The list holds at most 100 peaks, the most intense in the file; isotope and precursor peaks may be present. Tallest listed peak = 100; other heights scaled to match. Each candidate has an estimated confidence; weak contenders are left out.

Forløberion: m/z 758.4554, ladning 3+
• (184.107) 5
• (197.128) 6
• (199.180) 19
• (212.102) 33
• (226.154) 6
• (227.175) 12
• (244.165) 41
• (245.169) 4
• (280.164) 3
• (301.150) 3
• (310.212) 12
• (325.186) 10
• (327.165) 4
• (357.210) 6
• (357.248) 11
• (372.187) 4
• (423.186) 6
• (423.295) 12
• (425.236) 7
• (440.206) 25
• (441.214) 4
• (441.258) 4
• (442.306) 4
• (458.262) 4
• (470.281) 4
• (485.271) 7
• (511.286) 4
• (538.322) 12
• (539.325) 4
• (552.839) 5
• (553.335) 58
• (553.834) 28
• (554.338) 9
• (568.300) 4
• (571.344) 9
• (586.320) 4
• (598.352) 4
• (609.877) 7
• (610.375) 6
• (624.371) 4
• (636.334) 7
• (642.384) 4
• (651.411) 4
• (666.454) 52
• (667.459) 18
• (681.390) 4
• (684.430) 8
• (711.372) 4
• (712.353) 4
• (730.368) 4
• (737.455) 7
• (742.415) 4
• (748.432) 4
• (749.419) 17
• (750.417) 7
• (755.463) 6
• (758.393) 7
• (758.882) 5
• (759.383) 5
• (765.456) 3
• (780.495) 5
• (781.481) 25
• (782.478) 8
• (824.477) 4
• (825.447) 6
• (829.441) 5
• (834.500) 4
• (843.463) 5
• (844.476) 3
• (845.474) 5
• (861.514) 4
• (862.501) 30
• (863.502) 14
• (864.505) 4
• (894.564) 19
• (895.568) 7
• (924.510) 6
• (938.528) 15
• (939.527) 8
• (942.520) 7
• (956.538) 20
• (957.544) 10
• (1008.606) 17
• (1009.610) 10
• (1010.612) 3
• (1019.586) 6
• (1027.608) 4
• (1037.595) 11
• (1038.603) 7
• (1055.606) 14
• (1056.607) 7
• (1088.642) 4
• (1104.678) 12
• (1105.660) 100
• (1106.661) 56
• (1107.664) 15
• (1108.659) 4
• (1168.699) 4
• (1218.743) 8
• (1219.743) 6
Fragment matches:
y2	244.17
y3	357.25
y6	666.45
y7	781.48
y8	894.56
y9	1008.61
y10	1105.66
y10^2+	553.34
y11	1218.74
y11^2+	609.88
b2	227.18
b6	571.34
b7	684.43
b8	755.46
b11	956.54
b12	1055.61
b13	1168.70
y2-H2O	226.15
y10-NH3	1088.64
b8-H2O	737.46
b11-H2O	938.53
b12-H2O	1037.60
a2	199.18
a12	1027.61
int PN-CO	184.11
int PV	197.13
int PN	212.10
int SGGV	301.15
int VLP	310.21
int LPN	325.19
int LSGV	357.21
int PVLL	423.30
int IN[Deamidated]PV	425.24
int PNIN[Deamidated]PV	636.33
y2 isotope	245.17
y10^2+ isotope	553.83
y10^2+ 2nd isotope	554.34
y11^2+ isotope	610.38
y6 isotope	667.46
y7 isotope	782.48
y8 isotope	895.57
b11-H2O isotope	939.53
b11 isotope	957.54
y9 isotope	1009.61
y9 2nd isotope	1010.61
b12-H2O isotope	1038.60
b12 isotope	1056.61
y10 isotope	1106.66
y10 2nd isotope	1107.66
y10 3rd isotope	1108.66
y11 isotope	1219.74
Match: LLSGVTIASGGVLPNIN[Deamidated]PVLLPK
Confidence: 0.95
Also possible: none
Mods: deamidation on N17 | Theoretical neutral mass: 2272.3406 Da | Error: +1.6 ppm | Measured neutral mass: 2272.344 Da | Order taken from the database: S3-T6, S9-G11, P18-L20, P22-K23

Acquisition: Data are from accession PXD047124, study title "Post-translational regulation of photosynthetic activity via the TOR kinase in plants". Species: Nicotiana benthamiana. The digesting enzyme was trypsin. The peptide ions were fragmented by HCD; the mass spectrometer was Q Exactive.